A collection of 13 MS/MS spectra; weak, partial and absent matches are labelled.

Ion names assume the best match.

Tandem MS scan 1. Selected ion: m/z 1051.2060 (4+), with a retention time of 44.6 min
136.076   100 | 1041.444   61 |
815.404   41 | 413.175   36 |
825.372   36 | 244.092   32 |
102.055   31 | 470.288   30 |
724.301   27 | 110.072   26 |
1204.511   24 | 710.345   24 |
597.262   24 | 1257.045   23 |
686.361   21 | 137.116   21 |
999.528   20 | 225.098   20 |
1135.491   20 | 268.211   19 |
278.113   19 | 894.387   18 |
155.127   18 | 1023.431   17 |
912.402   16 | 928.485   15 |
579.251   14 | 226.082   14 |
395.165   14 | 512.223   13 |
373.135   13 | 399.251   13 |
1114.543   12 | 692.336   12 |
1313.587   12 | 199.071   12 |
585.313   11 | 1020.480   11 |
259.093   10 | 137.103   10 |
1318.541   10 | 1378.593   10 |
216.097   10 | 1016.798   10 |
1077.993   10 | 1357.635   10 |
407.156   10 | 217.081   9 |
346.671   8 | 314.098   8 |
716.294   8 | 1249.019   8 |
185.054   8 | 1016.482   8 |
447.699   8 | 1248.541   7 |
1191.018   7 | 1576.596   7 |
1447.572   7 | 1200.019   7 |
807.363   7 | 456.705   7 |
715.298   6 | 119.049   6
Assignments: 155.127 = y1, 268.211 = y2, 399.251 = y3, 470.288 = y4, 585.313 = y5, 686.361 = y6, 815.404 = y7, 928.485 = y8, 999.528 = y9, 1114.543 = y10, 1357.635 = y12, 1020.480 = y18 2+, 1077.993 = y19 2+, 1135.491 = y20 2+, 1200.019 = y21 2+, 1257.045 = y22 2+, 1313.587 = y23 2+, 225.098 = b2, 413.175 = b4, 597.262 = b6, 710.345 = b7, 825.372 = b8, 912.402 = b9, 456.705 = b9 2+, 1041.444 = b10, 1204.511 = b11, 1318.541 = b12, 724.301 = b13 2+, 137.116 = y1-H2O, 1191.018 = y21-H2O 2+, 1248.541 = y22-NH3 2+, 395.165 = b4-H2O, 579.251 = b6-H2O, 692.336 = b7-H2O, 346.671 = b7-H2O 2+, 807.363 = b8-H2O, 894.387 = b9-H2O, 447.699 = b9-H2O 2+, 1023.431 = b10-H2O, 512.223 = b10-H2O 2+, 715.298 = b13-H2O 2+, 199.071 = int(SE-H2O), 216.097 = int(SQ), 217.081 = int(SE), 226.082 = int(NE-H2O), 244.092 = int(NE), 259.093 = int(EE), 278.113 = int(YN), 373.135 = int(NEE), 407.156 = int(EYN), 102.055 = E immonium, 110.072 = H immonium, 136.076 = Y immonium
Candidates:
  HSTSPSLDSEYNEELNEDDSQSDEK[Label:13C(6)15N(2)]DQDAIETDAMIK[Label:13C(6)15N(2)], probability 0.99

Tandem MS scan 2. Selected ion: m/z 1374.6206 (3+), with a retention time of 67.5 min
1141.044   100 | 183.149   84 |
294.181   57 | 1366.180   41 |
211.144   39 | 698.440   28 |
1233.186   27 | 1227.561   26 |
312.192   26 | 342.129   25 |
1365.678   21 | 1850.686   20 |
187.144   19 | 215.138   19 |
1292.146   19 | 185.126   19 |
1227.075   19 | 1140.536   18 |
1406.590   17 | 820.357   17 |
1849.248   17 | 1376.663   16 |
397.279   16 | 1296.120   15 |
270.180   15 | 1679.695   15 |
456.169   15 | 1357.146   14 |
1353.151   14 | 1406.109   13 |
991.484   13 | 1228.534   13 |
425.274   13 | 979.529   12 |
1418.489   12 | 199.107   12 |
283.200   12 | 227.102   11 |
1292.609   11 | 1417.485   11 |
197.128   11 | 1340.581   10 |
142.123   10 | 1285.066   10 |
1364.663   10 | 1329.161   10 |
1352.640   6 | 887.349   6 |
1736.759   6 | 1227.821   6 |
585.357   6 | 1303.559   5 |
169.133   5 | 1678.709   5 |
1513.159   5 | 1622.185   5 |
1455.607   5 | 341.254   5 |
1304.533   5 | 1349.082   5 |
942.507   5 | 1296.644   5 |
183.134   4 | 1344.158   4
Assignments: 185.126 = y1, 585.357 = y5, 698.440 = y6, 942.507 = y8, 991.484 = y16 2+, 1141.044 = y19 2+, 1227.075 = y21 2+, 1406.109 = y24 2+, 215.138 = b2, 312.192 = b3, 425.274 = b4, 197.128 = b2-H2O, 294.181 = b3-H2O, 187.144 = a2, 397.279 = a4, 342.129 = int(PED), 456.169 = int(PEDN)
Candidates:
  LTPLPEDNSMNVDQDGDPSDR[Label:13C(6)15N(4)]MEVQEQEEDISSLIR[Label:13C(6)15N(4)], probability 0.90

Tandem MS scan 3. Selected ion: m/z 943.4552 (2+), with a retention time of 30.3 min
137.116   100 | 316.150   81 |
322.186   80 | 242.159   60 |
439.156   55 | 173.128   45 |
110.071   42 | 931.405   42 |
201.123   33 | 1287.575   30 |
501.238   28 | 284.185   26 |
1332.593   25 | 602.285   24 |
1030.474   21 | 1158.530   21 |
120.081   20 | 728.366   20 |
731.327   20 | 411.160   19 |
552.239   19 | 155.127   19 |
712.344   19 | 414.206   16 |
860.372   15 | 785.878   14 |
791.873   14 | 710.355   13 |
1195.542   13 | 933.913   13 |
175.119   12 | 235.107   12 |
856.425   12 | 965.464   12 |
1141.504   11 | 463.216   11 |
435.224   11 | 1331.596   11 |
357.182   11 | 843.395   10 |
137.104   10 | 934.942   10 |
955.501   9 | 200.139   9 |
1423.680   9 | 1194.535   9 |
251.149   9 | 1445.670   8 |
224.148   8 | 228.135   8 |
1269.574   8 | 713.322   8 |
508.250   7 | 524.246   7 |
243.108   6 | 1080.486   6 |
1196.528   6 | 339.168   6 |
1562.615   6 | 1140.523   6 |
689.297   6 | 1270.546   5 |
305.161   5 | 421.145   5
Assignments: 155.127 = y1, 242.159 = y2, 357.182 = y3, 414.206 = y4, 501.238 = y5, 602.285 = y6, 731.327 = y7, 860.372 = y8, 931.405 = y9, 1030.474 = y10, 1158.530 = y11, 1287.575 = y12, 1423.680 = y13, 712.344 = y13 2+, 785.878 = y14 2+, 843.395 = y15 2+, 201.123 = b2, 316.150 = b3, 463.216 = b4, 728.366 = b6, 856.425 = b7, 955.501 = b8, 137.116 = y1-H2O, 224.148 = y2-H2O, 713.322 = y7-H2O, 1140.523 = y11-H2O, 1141.504 = y11-NH3, 1269.574 = y12-H2O, 1270.546 = y12-NH3, 710.355 = b6-H2O, 173.128 = a2, 435.224 = a4, 934.942 = prec-NH3 2+, 200.139 = int(QV-CO), 228.135 = int(QV), 284.185 = int(FK[Label:13C(6)15N(2)]), 120.081 = F immonium
Candidates:
  SLDFK[Label:13C(6)15N(2)]EQVAEETSGDSK[Label:13C(6)15N(2)], probability 0.99

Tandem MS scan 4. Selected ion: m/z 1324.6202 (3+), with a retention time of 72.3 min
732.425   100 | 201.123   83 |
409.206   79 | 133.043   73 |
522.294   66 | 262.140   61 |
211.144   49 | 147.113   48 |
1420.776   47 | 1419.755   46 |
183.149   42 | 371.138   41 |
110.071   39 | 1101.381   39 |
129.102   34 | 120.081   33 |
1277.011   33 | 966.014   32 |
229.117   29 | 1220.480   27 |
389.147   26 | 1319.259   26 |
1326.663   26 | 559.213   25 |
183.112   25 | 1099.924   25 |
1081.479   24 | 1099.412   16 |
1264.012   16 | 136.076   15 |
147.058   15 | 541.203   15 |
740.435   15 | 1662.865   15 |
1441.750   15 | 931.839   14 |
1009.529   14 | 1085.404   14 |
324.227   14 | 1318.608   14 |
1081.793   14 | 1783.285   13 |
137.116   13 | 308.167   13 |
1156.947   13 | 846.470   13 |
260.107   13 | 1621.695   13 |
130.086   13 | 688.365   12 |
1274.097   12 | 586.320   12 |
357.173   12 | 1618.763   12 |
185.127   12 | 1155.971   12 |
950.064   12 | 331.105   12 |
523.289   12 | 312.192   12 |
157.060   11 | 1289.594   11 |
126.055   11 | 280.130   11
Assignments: 147.113 = y1, 262.140 = y2, 409.206 = y3, 522.294 = y4, 732.425 = y6, 846.470 = y7, 1009.529 = y8, 229.117 = b2, 389.147 = b3, 1101.381 = b9, 1099.412 = b19 2+, 1155.971 = b20 2+, 1220.480 = b21 2+, 1277.011 = b22 2+, 129.102 = y1-H2O, 130.086 = y1-NH3, 371.138 = b3-H2O, 559.213 = b5-H2O, 201.123 = a2, 1318.608 = prec-H2O 3+, 183.149 = int(LP-CO), 211.144 = int(LP), 260.107 = int(VC[Carbamidomethyl]), 312.192 = int(PLT), 324.227 = int(LPL), 586.320 = int(PLLFD), 688.365 = int(PLTVYN), 110.071 = H immonium, 120.081 = F immonium, 133.043 = C(cam) immonium, 136.076 = Y immonium
Candidates:
  EVC[Carbamidomethyl]STC[Carbamidomethyl]VQDFSNC[Carbamidomethyl]SGHLGHIELPLTVYNPLLFDK plus a sodium ion in place of a proton (+21.982 Da), site not determined, probability 0.40

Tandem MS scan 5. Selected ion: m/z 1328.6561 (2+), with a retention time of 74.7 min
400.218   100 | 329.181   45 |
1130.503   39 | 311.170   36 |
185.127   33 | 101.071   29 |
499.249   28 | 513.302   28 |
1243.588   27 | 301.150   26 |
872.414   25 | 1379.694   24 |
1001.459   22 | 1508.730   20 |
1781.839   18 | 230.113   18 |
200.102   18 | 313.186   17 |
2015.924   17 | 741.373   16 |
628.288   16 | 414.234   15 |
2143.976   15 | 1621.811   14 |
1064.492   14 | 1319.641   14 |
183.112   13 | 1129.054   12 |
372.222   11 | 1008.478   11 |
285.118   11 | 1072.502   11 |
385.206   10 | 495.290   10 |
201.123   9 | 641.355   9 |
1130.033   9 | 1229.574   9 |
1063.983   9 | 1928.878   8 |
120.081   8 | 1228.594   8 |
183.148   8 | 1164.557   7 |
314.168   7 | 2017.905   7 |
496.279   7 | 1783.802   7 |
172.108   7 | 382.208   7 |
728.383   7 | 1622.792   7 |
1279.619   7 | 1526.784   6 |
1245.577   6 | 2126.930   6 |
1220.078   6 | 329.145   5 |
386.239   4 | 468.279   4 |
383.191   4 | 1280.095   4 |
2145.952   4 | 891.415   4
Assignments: 185.127 = y1, 314.168 = y2, 385.206 = y3, 499.249 = y4, 628.288 = y5, 741.373 = y6, 872.414 = y7, 1001.459 = y8, 1130.503 = y9, 1243.588 = y10, 1379.694 = y11, 1508.730 = y12, 1621.811 = y13, 1781.839 = y14, 891.415 = y14 2+, 2015.924 = y16, 1008.478 = y16 2+, 2143.976 = y17, 1072.502 = y17 2+, 1129.054 = y18 2+, 1164.557 = y19 2+, 1228.594 = y20 2+, 201.123 = b2, 329.181 = b3, 400.218 = b4, 513.302 = b5, 641.355 = b6, 728.383 = b7, 1526.784 = b13, 1063.983 = y17-NH3 2+, 1220.078 = y20-NH3 2+, 183.112 = b2-H2O, 311.170 = b3-H2O, 382.208 = b4-H2O, 383.191 = b4-NH3, 495.290 = b5-H2O, 496.279 = b5-NH3, 372.222 = a4, 1319.641 = prec-H2O 2+, 172.108 = int(QA-CO), 200.102 = int(QA), 230.113 = int(TQ), 301.150 = int(TQA), 313.186 = int(QAI), 414.234 = int(TQAI), 101.071 = Q immonium, 120.081 = F immonium, 1064.492 = y17-NH3 2+ M+1
Candidates:
  VTQAIQSFC[Carbamidomethyl]LEK[Label:13C(6)15N(2)]IEEMLENAER[Label:13C(6)15N(4)], probability 0.99

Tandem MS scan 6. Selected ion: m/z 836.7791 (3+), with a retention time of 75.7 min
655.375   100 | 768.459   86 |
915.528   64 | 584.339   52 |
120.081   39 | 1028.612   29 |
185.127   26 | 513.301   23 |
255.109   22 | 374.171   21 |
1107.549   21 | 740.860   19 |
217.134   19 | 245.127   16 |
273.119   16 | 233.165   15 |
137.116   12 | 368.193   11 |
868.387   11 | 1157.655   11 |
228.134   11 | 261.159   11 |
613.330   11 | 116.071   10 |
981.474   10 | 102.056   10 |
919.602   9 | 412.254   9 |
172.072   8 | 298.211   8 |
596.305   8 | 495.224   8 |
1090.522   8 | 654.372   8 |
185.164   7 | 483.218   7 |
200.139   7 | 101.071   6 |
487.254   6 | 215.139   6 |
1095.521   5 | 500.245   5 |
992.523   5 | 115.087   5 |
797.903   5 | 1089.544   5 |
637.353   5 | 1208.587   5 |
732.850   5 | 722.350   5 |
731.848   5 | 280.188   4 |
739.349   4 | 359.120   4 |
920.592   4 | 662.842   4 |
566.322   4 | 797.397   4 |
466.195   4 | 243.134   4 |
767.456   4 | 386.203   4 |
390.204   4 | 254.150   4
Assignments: 185.127 = y1, 298.211 = y2, 412.254 = y3, 513.301 = y4, 584.339 = y5, 655.375 = y6, 768.459 = y7, 915.528 = y8, 1028.612 = y9, 1157.655 = y10, 172.072 = b2, 273.119 = b3, 386.203 = b4, 500.245 = b5, 613.330 = b6, 992.523 = b9, 1107.549 = b10, 740.860 = b13 2+, 797.397 = b14 2+, 255.109 = b3-H2O, 368.193 = b4-H2O, 483.218 = b5-NH3, 596.305 = b6-NH3, 1089.544 = b10-H2O, 1090.522 = b10-NH3, 731.848 = b13-H2O 2+, 245.127 = a3, 200.139 = int(LN-CO), 215.139 = int(TL), 228.134 = int(LN), 233.165 = int(LF-CO), 243.134 = int(EL), 261.159 = int(LF), 359.120 = int(QDD), 374.171 = int(PFE), 390.204 = int(FEL), 487.254 = int(PFEL), 101.071 = Q immonium, 102.056 = E immonium, 120.081 = F immonium, 797.903 = b14 2+ M+1
Candidates:
  NGTLNIK[Label:13C(6)15N(2)]QDDPFELFIAATNIR[Label:13C(6)15N(4)], probability 0.99

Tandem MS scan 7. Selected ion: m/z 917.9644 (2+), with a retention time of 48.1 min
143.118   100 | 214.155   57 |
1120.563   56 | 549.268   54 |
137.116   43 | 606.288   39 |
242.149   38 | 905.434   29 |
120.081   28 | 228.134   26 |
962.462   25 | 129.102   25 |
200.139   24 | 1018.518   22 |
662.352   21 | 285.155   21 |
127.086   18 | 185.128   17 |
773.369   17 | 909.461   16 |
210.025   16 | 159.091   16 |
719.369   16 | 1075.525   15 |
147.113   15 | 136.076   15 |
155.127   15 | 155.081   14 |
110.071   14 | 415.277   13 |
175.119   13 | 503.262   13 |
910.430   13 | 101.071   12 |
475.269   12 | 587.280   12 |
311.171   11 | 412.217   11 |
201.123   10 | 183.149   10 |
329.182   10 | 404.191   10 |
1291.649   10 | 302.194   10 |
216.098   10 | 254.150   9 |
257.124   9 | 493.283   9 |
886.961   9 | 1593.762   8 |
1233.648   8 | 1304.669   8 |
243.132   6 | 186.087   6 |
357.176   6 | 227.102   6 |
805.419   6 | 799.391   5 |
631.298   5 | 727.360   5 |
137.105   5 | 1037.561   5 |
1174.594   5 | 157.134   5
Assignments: 147.113 = y1, 549.268 = y5, 662.352 = y6, 905.434 = y9, 1018.518 = y10, 1291.649 = y13, 1593.762 = y16, 242.149 = b2, 329.182 = b3, 631.298 = b6, 129.102 = y1-H2O, 311.171 = b3-H2O, 412.217 = b4-H2O, 799.391 = b8-H2O, 143.118 = a1, 214.155 = a2, 357.176 = int(LGAD)
Candidates:
  [Carbamidomethyl]-LASTNSSVLGADLPSSMK, probability 0.70

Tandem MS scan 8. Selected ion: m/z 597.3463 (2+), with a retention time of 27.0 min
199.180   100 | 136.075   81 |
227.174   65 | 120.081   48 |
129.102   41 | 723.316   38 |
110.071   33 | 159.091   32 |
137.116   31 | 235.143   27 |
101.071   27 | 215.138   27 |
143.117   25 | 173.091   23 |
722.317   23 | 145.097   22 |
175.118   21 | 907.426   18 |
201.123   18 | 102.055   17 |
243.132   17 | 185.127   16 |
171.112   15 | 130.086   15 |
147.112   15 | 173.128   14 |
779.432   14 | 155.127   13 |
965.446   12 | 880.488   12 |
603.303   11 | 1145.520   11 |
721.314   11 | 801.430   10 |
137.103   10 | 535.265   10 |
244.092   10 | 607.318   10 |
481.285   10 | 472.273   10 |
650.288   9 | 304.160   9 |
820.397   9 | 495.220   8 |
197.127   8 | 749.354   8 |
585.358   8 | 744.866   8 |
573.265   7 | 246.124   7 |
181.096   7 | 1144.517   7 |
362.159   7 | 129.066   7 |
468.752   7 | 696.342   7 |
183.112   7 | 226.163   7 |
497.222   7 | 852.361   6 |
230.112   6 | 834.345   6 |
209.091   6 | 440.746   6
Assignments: 185.127 = y1, 585.358 = y5, 779.432 = y7, 880.488 = y8, 440.746 = y8 2+, 201.123 = b2, 472.273 = b5, 183.112 = b2-H2O, 173.128 = a2, 110.071 = H immonium
Candidates:
  LSLTGHISTVR[Label:13C(6)15N(4)], probability 0.80

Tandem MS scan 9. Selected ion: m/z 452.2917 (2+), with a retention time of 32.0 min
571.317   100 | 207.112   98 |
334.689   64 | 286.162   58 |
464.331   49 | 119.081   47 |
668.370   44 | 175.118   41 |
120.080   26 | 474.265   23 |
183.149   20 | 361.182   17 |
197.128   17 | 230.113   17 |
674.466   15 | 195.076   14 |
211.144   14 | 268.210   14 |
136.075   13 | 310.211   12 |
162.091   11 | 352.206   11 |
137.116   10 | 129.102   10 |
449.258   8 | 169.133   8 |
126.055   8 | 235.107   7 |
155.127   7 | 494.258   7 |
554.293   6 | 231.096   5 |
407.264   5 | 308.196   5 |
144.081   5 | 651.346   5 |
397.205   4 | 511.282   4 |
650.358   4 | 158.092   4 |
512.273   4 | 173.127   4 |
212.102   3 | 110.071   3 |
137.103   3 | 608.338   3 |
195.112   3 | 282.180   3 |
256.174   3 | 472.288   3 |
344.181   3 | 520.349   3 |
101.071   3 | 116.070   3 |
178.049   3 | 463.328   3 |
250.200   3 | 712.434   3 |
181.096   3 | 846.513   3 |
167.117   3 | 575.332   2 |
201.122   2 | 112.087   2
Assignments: 155.127 = y1, 268.210 = y2, 464.331 = y4, 674.466 = y6, 230.113 = b2, 137.116 = y1-H2O, 250.200 = y2-H2O, 212.102 = b2-H2O, 101.071 = Q immonium
Candidates:
  TQPIPVLK[Label:13C(6)15N(2)], probability 0.55

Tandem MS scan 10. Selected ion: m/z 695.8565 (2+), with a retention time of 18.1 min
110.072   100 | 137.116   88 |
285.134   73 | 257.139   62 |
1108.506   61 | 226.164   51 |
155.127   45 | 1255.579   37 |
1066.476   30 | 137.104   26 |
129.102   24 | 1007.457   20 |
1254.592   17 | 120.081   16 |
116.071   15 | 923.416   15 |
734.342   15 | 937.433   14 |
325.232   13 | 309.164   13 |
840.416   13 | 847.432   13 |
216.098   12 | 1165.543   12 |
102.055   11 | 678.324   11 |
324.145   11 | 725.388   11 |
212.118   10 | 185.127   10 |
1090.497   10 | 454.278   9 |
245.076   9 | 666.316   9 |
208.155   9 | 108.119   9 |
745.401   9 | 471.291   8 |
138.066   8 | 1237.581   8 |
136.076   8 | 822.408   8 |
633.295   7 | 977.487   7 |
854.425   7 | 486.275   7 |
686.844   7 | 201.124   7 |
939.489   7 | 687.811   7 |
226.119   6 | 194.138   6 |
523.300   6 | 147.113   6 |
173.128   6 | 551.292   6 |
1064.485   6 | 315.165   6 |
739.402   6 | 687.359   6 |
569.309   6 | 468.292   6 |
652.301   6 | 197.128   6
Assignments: 147.113 = y1, 822.408 = y6, 937.433 = y7, 1066.476 = y8, 1165.543 = y9, 725.388 = b6, 129.102 = y1-H2O, 686.844 = prec-H2O 2+, 102.055 = E immonium
Candidates:
  KPVEN[Deamidated]RM[Oxidation]KEDK, probability 0.70

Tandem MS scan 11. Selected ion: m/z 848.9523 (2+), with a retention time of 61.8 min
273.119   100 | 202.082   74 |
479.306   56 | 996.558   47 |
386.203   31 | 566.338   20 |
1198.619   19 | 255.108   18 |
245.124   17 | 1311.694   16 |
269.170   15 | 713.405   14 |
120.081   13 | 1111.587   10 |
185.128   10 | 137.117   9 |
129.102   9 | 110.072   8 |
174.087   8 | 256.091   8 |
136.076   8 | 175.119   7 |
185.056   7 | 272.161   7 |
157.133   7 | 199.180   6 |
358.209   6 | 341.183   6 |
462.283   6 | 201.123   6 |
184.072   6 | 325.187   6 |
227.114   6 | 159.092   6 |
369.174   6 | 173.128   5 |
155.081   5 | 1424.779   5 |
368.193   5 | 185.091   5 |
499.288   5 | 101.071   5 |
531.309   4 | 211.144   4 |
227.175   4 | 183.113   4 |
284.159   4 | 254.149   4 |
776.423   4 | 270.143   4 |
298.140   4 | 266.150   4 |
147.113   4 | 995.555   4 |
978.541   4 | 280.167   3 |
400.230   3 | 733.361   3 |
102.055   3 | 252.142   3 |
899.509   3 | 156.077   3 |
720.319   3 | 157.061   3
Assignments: 269.170 = y2, 479.306 = y4, 566.338 = y5, 713.405 = y6, 899.509 = y8, 996.558 = y9, 1111.587 = y10, 1198.619 = y11, 1311.694 = y12, 1424.779 = y13, 202.082 = b2, 273.119 = b3, 386.203 = b4, 499.288 = b5, 137.117 = y1-H2O, 252.142 = y2-NH3, 462.283 = y4-NH3, 978.541 = y9-H2O, 184.072 = b2-H2O, 185.056 = b2-NH3, 255.108 = b3-H2O, 256.091 = b3-NH3, 368.193 = b4-H2O, 369.174 = b4-NH3, 174.087 = a2, 245.124 = a3, 358.209 = a4, 157.133 = int(AI-CO), 173.128 = int(LS-CO), 183.113 = int(LS-H2O), 185.091 = int(PS), 185.128 = int(AI), 199.180 = int(IL-CO), 201.123 = int(LS), 211.144 = int(PL), 227.175 = int(IL), 254.149 = int(SAI-H2O), 266.150 = int(PSV-H2O), 272.161 = int(SAI), 284.159 = int(PSV), 325.187 = int(PLN), 120.081 = F immonium
Candidates:
  NSAILSDPSVFSPLNK[Label:13C(6)15N(2)], probability 0.99

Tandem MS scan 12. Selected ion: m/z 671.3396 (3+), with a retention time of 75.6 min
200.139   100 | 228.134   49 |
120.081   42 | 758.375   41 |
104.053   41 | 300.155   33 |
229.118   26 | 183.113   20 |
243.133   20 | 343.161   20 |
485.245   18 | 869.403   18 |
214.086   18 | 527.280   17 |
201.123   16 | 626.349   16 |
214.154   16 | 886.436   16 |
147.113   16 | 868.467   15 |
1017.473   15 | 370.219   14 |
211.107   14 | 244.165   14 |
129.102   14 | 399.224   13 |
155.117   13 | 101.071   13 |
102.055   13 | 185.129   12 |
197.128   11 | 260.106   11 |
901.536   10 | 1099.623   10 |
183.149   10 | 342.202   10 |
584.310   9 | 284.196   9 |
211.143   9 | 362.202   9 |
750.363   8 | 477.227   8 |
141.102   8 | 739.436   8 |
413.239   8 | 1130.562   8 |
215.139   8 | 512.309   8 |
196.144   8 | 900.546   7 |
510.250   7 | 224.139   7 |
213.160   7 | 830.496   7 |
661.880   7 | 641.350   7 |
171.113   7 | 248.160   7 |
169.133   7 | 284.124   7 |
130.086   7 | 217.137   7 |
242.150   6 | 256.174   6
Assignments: nothing assigned
Candidates: no peptide assigned

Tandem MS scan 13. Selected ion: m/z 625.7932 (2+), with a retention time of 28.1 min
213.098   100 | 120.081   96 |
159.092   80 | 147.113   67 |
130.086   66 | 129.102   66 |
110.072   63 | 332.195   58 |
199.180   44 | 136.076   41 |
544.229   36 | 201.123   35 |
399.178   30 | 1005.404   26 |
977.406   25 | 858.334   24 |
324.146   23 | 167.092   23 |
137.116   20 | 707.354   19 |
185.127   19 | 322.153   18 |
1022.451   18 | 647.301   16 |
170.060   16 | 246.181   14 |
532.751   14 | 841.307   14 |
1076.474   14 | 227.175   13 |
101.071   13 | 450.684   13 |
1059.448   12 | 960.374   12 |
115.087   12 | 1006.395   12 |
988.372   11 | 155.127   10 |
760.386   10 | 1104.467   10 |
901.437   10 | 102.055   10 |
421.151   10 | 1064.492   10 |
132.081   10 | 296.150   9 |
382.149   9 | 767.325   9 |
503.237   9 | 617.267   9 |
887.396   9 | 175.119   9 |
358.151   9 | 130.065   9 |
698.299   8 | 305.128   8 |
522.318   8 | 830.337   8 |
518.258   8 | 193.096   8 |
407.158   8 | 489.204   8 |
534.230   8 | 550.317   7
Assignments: 147.113 = y1, 246.181 = y2, 707.354 = y6, 901.437 = y7, 1064.492 = y8, 532.751 = y8 2+, 544.229 = b3, 698.299 = b5, 858.334 = b6, 1005.404 = b7, 1104.467 = b8, 129.102 = y1-H2O, 130.086 = y1-NH3, 322.153 = a2, 830.337 = a6, 977.406 = a7, 1076.474 = a8, 358.151 = int(YH[Carbamidomethyl]), 110.072 = H immonium, 120.081 = F immonium, 136.076 = Y immonium, 159.092 = W immonium
Candidates:
  WYH[Carbamidomethyl]PGC[Carbamidomethyl]FVK, probability 0.90

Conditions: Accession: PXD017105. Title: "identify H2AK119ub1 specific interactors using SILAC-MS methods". The sample was prepared from Homo sapiens. SILAC-labelled 293T nuclear extract; pull-down with biotinylated H2A or H2AK119ub1 mononucleosomes on streptavidin beads; light and heavy eluates combined, in-gel digested; nano-LC-MS/MS on Easy nLC 1000 with Q Exactive. Sample conditions: strain: HEK293T; material: nuclear extract pull-down; extract: mononucleosome pull-down, in-gel digest; bait: H2AK119ub1 mononucleosome and unmodified H2A mononucleosome mixed. The peptides result from digestion with trypsin. The instrument was Q Exactive, and the fragmentation method was HCD.